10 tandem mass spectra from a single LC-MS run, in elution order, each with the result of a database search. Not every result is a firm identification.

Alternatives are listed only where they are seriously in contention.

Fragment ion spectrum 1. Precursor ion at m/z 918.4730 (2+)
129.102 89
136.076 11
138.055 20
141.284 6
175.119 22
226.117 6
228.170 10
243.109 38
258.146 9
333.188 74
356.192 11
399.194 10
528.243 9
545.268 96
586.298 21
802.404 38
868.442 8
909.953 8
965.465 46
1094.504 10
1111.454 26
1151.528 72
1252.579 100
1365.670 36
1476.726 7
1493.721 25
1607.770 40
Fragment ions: 175.119 (y1 +R); 333.188 (y3 +TG); 545.268 (y5 +PD); 802.404 (y8 +GTV); 965.465 (y9 +Y); 1094.504 (y10 +E); 1151.528 (y11 +G); 1252.579 (y12 +T); 1365.670 (y13 +L); 1493.721 (y14 +Q); 1607.770 (y15 +N); 868.442 (y16²⁺ +K); 228.170 (b2 +VK); 528.243 (y5-NH3); 243.109 (int. NQ); 258.146 (int. GTV); 356.192 (int. NQL); 136.076 (Y immonium)
ID: VKNQLTGEYGTVPDTGR via the M+1 peak (99%)
PTMs: none
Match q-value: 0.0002
Order not shown by the fragments: G10-V12, P13-D14, T15-G16

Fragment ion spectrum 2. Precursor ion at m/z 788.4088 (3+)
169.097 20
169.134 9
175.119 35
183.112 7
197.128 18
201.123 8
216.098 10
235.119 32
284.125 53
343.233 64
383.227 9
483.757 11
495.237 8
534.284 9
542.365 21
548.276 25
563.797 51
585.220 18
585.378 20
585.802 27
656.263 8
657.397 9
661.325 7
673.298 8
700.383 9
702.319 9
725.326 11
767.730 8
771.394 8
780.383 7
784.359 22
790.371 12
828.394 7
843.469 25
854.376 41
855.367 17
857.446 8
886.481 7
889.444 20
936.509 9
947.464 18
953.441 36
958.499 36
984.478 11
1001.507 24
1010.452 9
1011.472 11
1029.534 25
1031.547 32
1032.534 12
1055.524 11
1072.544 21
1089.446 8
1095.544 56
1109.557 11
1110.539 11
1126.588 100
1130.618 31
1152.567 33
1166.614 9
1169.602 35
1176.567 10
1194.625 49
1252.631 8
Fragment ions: 343.233 (y3 +PVK); 585.378 (y5 +AK[+43.0058]); 886.481 (y7 +WD); 1001.507 (y8 +D); 1072.544 (y9 +A); 1169.602 (y10 +P); 483.757 (b8²⁺); 1095.544 (b9 +E); 548.276 (b9²⁺); 1194.625 (b10 +V); 984.478 (y8-NH3); 1055.524 (y9-NH3); 1152.567 (y10-NH3); 1130.618 (b10-CH4SO); 284.125 (int. PAD); 495.237 (int. PHLM[+15.9949]); 725.326 (int. PHLM[+15.9949]TE)
ID: IKPHLM[+15.9949]TEEVPADWDAK[+43.0058]PVK (30%)

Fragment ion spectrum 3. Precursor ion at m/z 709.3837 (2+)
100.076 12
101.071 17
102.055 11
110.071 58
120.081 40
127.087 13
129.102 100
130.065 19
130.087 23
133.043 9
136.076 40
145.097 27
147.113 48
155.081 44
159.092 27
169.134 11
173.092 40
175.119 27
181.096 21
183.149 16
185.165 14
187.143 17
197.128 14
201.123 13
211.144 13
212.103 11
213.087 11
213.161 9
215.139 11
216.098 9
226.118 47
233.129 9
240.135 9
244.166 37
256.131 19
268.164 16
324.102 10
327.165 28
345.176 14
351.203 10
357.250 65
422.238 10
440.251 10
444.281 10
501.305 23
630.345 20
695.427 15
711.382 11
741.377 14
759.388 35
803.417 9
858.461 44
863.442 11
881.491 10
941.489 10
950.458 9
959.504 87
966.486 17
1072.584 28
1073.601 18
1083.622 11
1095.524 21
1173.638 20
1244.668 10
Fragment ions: 147.113 (y1 +K); 357.250 (y3 +PL); 444.281 (y4 +S); 501.305 (y5 +G); 630.345 (y6 +E); 759.388 (y7 +E); 858.461 (y8 +V); 959.504 (y9 +T); 1072.584 (y10 +L); 1173.638 (y11 +T); 1244.668 (y12 +A); 173.092 (b2 +AT); 345.176 (b4 +AT); 129.102 (y1-H2O); 130.087 (y1-NH3); 741.377 (y7-H2O); 941.489 (y9-H2O); 155.081 (b2-H2O); 226.118 (b3-H2O); 327.165 (b4-H2O); 440.251 (b5-H2O); 145.097 (a2); 183.149 (int. PL-CO); 187.143 (int. TL-CO); 197.128 (int. TL-H2O); 201.123 (int. TV); 211.144 (int. PL); 215.139 (int. TL); 102.055 (E immonium)
ID: ATATLTVEEGSPLK via the M+1 peak (99%)
PTMs: none
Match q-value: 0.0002
Protein: C2H2-type domain-containing protein (DPMN_117238, A0A9D4KQ92)
Residues: 254-267
Order not shown by the fragments: A1-T2, P12-L13

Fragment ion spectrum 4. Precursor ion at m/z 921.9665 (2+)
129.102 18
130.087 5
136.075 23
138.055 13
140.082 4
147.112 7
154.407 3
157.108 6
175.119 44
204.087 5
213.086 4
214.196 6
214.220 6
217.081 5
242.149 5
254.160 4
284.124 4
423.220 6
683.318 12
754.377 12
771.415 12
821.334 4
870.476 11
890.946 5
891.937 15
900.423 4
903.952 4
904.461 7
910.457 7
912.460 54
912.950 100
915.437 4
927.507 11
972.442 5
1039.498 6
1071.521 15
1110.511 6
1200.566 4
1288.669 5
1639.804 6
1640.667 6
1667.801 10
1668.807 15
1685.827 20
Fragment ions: 175.119 (y1 +R); 915.437 (y7); 972.442 (y8 +G); 1071.521 (y9 +V); 1200.566 (y10 +E); 1685.827 (y14); 254.160 (b2 +RP); 771.415 (b6); 870.476 (b7 +V); 927.507 (b8 +G); 1288.669 (b11 +PYT); 1667.801 (b14 +YSE); 157.108 (y1-H2O); 1668.807 (y14-NH3); 754.377 (b6-NH3); 1639.804 (a14); 912.460 (prec-H2O²⁺); 912.950 (prec-NH3²⁺); 217.081 (int. SE); 242.149 (int. LQ); 136.075 (Y immonium)
ID: RPFLQEVGPYTYSER via the M+1 peak (99%)
PTMs: none
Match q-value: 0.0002
Protein: Scavenger receptor class B member 1 (DPMN_097738, A0A9D4LDU4)
Residues: 82-96
Order not shown by the fragments: F3-Q5, P9-T11, Y12-E14

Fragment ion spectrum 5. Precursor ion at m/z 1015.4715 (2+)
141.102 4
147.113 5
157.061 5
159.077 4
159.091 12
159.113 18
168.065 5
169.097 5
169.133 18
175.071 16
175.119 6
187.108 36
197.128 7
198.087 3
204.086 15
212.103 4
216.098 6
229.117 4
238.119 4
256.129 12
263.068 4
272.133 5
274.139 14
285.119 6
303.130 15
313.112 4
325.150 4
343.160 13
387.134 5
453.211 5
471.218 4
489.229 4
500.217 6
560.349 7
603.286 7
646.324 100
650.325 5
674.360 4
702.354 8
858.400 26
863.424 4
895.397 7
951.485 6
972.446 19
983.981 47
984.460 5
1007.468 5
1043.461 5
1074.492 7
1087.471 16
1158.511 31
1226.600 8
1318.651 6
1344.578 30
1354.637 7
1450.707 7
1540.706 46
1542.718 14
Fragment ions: 147.113 (y1 +K); 646.324 (y5); 858.400 (y7 +PD); 972.446 (y8 +N); 1087.471 (y9 +D); 1158.511 (y10 +A); 1344.578 (y11 +W); 1540.706 (y13 +PV); 187.108 (b2 +SV); 274.139 (b3 +S); 489.229 (b5 +SQ); 169.097 (b2-H2O); 256.129 (b3-H2O); 343.160 (b4-H2O); 471.218 (b5-H2O); 159.113 (a2); 157.061 (int. SS-H2O); 169.133 (int. PV-CO); 175.071 (int. SS); 197.128 (int. PV); 198.087 (int. SQ-H2O); 212.103 (int. NP); 216.098 (int. SQ); 285.119 (int. SSQ-H2O); 303.130 (int. SSQ); 387.134 (int. PC[+57.0215]E); 500.217 (int. PC[+57.0215]EI); 159.091 (W immonium)
ID: SVSSQPVWADNPDPC[+57.0215]EIK via the M+1 peak (99%)
PTMs: carbamidomethylation on C15
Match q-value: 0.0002
Protein: Nudix hydrolase domain-containing protein (DPMN_008342, A0A9D4MZ36)
Residues: 46-63
Order not shown by the fragments: S1-V2, S4-Q5, P6-V7, P12-D13, P14-I17

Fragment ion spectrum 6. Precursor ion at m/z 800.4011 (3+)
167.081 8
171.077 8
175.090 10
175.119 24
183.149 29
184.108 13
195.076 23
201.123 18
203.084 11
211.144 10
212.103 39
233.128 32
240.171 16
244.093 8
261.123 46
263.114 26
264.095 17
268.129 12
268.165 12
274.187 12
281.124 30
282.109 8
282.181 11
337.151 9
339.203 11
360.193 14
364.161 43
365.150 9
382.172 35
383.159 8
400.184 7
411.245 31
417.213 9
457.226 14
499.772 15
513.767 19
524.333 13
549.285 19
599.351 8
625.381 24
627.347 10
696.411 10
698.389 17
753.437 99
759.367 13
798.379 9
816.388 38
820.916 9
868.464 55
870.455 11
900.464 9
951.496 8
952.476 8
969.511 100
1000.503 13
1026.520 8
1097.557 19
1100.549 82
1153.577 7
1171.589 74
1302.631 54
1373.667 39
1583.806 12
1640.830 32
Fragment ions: no assignments
ID: unknown

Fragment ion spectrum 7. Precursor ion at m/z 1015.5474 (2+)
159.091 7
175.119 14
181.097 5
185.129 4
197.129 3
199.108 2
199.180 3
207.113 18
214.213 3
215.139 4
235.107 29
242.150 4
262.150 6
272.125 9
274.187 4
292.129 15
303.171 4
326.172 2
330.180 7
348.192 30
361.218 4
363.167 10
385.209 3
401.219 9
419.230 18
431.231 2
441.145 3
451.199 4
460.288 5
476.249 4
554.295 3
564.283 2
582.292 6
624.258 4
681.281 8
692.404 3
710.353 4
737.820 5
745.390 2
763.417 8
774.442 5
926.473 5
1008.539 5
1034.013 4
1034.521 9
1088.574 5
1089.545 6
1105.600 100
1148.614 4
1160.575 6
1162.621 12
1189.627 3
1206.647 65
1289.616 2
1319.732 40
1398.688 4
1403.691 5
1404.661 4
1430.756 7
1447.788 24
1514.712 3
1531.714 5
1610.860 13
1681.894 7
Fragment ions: 175.119 (y1 +R); 262.150 (y2 +S); 361.218 (y3 +V); 460.288 (y4 +V); 774.442 (y7 +SNI); 1008.539 (y9 +SF); 1105.600 (y10 +P); 1206.647 (y11 +T); 1319.732 (y12 +I); 1447.788 (y13 +Q); 1610.860 (y14 +Y); 1681.894 (y15 +A); 235.107 (b2 +SF); 348.192 (b3 +I); 419.230 (b4 +A); 582.292 (b5 +Y); 710.353 (b6 +Q); 1088.574 (y10-NH3); 1189.627 (y11-NH3); 1430.756 (y13-NH3); 330.180 (b3-H2O); 401.219 (b4-H2O); 564.283 (b5-H2O); 207.113 (a2); 554.295 (a5); 181.097 (int. TP-H2O); 185.129 (int. IA); 197.129 (int. IT-H2O); 199.108 (int. TP); 215.139 (int. IT); 242.150 (int. QI); 292.129 (int. YQ); 363.167 (int. AYQ); 476.249 (int. IAYQ)
ID: SFIAYQITPSFSNIVVSR via the M+1 peak (99%)
PTMs: none
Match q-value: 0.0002
Protein: Sorting nexin (DPMN_010433, A0A9D4RZ85)
Residues: 235-252
Order not shown by the fragments: S1-F2, S10-F11, S12-I14

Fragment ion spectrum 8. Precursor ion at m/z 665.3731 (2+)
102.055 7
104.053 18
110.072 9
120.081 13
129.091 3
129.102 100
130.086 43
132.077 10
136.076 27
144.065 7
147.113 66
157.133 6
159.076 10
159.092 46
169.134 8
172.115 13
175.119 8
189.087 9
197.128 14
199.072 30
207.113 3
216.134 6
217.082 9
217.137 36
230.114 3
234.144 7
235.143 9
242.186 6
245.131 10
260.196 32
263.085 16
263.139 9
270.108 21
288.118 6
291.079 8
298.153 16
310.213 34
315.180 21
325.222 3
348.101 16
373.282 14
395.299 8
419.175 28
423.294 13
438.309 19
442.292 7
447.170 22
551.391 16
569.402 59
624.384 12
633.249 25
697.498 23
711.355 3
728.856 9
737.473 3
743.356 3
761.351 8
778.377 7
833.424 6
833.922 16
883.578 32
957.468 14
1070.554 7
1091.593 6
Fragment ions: 147.113 (y1 +K); 260.196 (y2 +L); 373.282 (y3 +L); 569.402 (y5 +PV); 697.498 (y6 +K); 883.578 (y7 +W); 442.292 (y7²⁺); 291.079 (b2 +C[+39.9949]F); 348.101 (b3 +G); 447.170 (b4 +V); 633.249 (b5 +W); 761.351 (b6 +K); 957.468 (b8 +PV); 1070.554 (b9 +L); 129.102 (y1-H2O); 130.086 (y1-NH3); 242.186 (y2-H2O); 263.085 (a2); 419.175 (a4); 169.134 (int. PV-CO); 197.128 (int. PV); 310.213 (int. PVL); 315.180 (int. WK); 325.222 (int. KPV); 423.294 (int. PVLL); 438.309 (int. KPVL); 120.081 (F immonium); 159.092 (W immonium)
ID: C[+39.9949]FGVWKPVLLK (75%)

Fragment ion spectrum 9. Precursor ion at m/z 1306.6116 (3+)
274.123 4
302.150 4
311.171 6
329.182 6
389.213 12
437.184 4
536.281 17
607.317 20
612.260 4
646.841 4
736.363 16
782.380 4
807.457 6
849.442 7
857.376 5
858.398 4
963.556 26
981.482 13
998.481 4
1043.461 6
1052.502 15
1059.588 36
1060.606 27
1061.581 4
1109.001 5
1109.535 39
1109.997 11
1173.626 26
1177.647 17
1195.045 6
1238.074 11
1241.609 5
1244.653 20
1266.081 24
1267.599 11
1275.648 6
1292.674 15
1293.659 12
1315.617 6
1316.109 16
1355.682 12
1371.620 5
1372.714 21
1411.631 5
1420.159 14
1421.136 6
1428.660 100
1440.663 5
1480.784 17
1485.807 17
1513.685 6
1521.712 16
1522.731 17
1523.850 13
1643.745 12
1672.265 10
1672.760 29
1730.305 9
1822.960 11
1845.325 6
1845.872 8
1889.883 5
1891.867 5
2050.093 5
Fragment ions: 807.457 (y7); 963.556 (y8 +R); 1177.647 (y10 +VD); 1292.674 (y11 +D); 646.841 (y11²⁺); 1109.997 (y21²⁺); 1195.045 (y23²⁺ +GI); 1522.731 (y29²⁺); 1845.872 (y35²⁺); 329.182 (b3 +NLT); 1275.648 (y11-NH3); 998.481 (y19-NH3²⁺); 1421.136 (y28-NH3²⁺); 1513.685 (y29-H2O²⁺); 311.171 (b3-H2O); 612.260 (b6-H2O); 857.376 (b8-NH3); 1043.461 (b9-NH3)
ID: NLTEDGPFWPEVGSGICCGIFGSSGDDVDRLGFAMLR (90%)
PTMs: none
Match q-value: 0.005
Order not shown by the fragments: N1-L2, E4-F8, W9-S14, G15-I16, C17-D26, V28-D29, L31-R37

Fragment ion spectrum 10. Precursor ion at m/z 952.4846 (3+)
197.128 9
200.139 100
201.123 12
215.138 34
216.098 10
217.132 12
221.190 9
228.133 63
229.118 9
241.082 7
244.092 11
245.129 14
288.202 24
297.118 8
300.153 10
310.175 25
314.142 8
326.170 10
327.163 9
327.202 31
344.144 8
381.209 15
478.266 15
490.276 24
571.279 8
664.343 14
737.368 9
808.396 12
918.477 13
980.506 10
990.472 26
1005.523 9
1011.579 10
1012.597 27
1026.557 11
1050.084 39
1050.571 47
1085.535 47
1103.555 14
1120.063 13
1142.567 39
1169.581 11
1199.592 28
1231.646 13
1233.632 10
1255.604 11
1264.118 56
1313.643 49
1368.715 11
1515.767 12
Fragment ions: 288.202 (y2 +IR); 1085.535 (y18²⁺); 1199.592 (y20²⁺ +DI); 1264.118 (y21²⁺ +E); 1313.643 (y22²⁺ +V); 228.133 (b2 +NL); 327.202 (b3 +V); 1255.604 (y21-NH3²⁺); 310.175 (b3-NH3); 200.139 (a2); 197.128 (int. IT-H2O); 201.123 (int. VE-CO); 215.138 (int. IT); 229.118 (int. VE); 344.144 (int. VED)
ID: NLVEDITEEEIRAFFEGETITEIR via the M+2 peak (90%)
PTMs: none
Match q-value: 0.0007
Order not shown by the fragments: N1-L2, D5-I6, T7-E22, I23-R24

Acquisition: The material is from Dreissena polymorpha. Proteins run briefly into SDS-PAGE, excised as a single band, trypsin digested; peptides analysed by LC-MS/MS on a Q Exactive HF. Peptides were generated by digestion with trypsin.